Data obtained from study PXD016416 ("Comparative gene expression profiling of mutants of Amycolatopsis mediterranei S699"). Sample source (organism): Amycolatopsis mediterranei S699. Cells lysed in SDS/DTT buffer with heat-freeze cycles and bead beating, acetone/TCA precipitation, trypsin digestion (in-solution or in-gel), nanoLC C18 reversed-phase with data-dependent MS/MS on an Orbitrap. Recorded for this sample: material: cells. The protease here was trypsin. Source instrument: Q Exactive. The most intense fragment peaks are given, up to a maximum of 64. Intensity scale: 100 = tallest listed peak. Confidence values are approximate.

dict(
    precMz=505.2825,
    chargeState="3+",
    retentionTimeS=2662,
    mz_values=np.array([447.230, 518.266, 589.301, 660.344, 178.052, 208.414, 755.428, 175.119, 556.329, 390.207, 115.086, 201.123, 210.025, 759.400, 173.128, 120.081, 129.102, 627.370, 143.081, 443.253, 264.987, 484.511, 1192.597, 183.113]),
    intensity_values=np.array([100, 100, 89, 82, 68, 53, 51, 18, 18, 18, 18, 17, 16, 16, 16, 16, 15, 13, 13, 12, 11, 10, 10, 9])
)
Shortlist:
  VTELLAQVAAAGGASR (prob. 99%)
Mods: none; Chemical formula: C64H112N20O22; Error: -0.2 ppm; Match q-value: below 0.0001; From protein: biotin carboxylase (RAM_21220, A0A9R0NY31)
Matched peaks:
mz,ion
175.12,y1 +R
390.21,y4 +GAS
447.23,y5 +G
518.27,y6 +A
589.30,y7 +A
660.34,y8 +A
759.40,y9 +V
201.12,b2 +VT
443.25,b4 +EL
556.33,b5 +L
627.37,b6 +A
755.43,b7 +Q
183.11,b2-H2O
173.13,a2
115.09,internal-AA-CO
143.08,internal-AA